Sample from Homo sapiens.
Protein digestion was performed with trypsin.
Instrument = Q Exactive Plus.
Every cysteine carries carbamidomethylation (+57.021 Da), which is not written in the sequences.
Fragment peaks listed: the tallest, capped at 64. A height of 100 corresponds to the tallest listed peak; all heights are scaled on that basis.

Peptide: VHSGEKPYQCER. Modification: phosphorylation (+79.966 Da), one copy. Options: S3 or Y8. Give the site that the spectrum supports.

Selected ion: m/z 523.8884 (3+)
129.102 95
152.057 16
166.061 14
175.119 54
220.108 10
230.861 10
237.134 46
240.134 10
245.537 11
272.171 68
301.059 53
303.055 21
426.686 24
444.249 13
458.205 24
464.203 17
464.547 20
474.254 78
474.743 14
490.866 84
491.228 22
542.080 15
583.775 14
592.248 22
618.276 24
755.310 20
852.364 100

The location is S3: VHS[+79.9663]GEKPYQCER. Evidence: y6++ at 426.686, y5 at 755.310 and y6 at 852.364. Fits S3. Does not fit Y8.

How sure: confident, 99%
Labelled peaks:
175.119,y1
237.134,b2
426.686,y6++
490.866,y11+++
491.228,precursor-H3PO4+++
592.248,y4
618.276,y10-H3PO4++
755.310,y5
852.364,y6